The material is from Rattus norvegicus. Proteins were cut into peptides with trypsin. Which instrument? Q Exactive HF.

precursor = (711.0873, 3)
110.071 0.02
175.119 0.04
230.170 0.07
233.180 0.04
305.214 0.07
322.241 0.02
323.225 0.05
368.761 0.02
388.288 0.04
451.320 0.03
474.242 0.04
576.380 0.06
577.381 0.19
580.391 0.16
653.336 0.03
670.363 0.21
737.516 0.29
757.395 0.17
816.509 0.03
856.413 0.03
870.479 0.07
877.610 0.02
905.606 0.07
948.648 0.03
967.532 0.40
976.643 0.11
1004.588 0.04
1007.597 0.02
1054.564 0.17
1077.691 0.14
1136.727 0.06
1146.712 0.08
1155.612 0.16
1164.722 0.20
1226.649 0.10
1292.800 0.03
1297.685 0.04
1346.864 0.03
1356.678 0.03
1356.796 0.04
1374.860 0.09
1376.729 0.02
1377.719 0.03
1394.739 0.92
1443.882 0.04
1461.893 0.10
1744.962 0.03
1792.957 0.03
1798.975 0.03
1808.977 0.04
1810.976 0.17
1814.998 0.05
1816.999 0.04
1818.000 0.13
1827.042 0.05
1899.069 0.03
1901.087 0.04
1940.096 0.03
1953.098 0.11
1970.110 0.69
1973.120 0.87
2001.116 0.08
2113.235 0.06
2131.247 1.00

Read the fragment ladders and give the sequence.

Precursor m/z 711.0873 at 3+ works out to 2130.240 Da neutral mass.

y-ion series, C-terminus onward, starting at 19.018 (water plus a proton):
y1 175.119: +156.101 = R
y(n) 474.242: +299.123 = a stretch that the mass alone does not identify
y(n) 670.363: +196.121 = a gap consistent with P + V
y(n) 757.395: +87.032 = S
y(n) 870.479: +113.084 = L/I
y(n) 967.532: +97.053 = P
y(n) 1054.564: +87.032 = S
y(n) 1155.612: +101.048 = T
y(n) 1226.649: +71.037 = A
y(n) 1297.685: +71.036 = A
y(n) 1394.739: +97.054 = P
Between the last y ion and the whole peptide (MH+): 736.51 = K(+304.21) with the terminal +304.21

We read the b series from the N-terminus, starting from a proton (1.007):
b1 737.516: +736.509 = K(+304.21) with the terminal +304.21
b3 905.606: +168.090 = a gap consistent with A + P
b4 976.643: +71.037 = A
b5 1077.691: +101.048 = T
b6 1164.722: +87.031 = S
b8 1374.860: +210.138 = a gap consistent with L/I + P
b9 1461.893: +87.033 = S

Sequence with mass gaps: [+304.2071]-K[+304.2071]PAATSPLS[196.121][299.123]R. I and L are not distinguished.

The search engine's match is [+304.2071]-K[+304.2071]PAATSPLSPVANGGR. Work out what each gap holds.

- PV: calculated 196.121, observed 196.121
- ANGG: calculated 299.123, observed 299.123
Its calculated mass is 2130.241 Da, and the precursor gives 2130.240.

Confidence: 0.99
Labelled peaks:
2131.247 → parent
1394.739 → y15
967.532 → y10
737.516 → b1
670.363 → y7
1164.722 → b6
1054.564 → y11
757.395 → y8
1155.612 → y12
1077.691 → b5
976.643 → b4
1226.649 → y13
1461.893 → b9
1374.860 → b8
1146.712 → b6-H2O
905.606 → b3
870.479 → y9
305.214 → whole tag
1136.727 → a6
175.119 → y1
1443.882 → b9-H2O
1297.685 → y14
474.242 → y5
948.648 → a4
653.336 → y7-NH3
1377.719 → y15-NH3
1940.096 → b15-NH3
1346.864 → a8
1376.729 → y15-H2O
877.610 → a3